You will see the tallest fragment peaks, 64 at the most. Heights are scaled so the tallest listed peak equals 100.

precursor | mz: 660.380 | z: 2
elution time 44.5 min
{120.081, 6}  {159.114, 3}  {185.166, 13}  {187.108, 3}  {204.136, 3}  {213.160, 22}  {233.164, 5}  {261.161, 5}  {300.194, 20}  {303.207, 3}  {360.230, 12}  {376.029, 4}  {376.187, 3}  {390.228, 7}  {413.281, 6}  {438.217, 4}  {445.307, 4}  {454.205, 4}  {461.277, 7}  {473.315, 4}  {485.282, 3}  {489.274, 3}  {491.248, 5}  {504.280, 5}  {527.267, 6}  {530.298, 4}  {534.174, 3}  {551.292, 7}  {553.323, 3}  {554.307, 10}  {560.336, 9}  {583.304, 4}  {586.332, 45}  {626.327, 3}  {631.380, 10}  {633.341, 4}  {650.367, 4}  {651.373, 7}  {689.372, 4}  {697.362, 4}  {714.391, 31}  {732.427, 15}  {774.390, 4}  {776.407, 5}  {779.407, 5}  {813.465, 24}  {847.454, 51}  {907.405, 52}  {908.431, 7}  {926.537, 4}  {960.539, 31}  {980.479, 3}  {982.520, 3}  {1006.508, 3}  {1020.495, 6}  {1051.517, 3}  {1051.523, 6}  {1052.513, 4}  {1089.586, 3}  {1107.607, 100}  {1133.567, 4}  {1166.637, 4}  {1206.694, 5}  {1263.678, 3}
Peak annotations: 120.081 (immonium F) | 185.166 (a2) | 187.108 (y2-17) | 204.136 (y2) | 213.160 (b2) | 233.164 (int FL-28) | 261.161 (int FL) | 303.207 (y3) | 360.230 (b3) | 376.187 (int FLD) | 390.228 (y4) | 461.277 (y5) | 473.315 (b4) | 554.307 (y11^2) | 560.336 (y6) | 631.380 (y7) | 651.373 (precursor-18^2) | 732.427 (y8) | 847.454 (y9) | 960.539 (y10) | 1089.586 (y11-18) | 1107.607 (y11) | 1206.694 (y12)
Best match: IVFLDTAVASVGK (prob. 99%)
Formula: C61H102N14O18 | Explained intensity: 51% | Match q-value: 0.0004 | Order not shown by the fragments: G12-K13

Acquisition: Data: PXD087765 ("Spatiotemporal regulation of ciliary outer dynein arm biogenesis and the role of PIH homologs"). The sample analysed here came from Trypanosoma brucei. Conditions of this sample: genotype: PIH1D1 RNAi knockdown. Proteins were subjected to digestion with trypsin. Note that the instrument was TripleTOF 5600.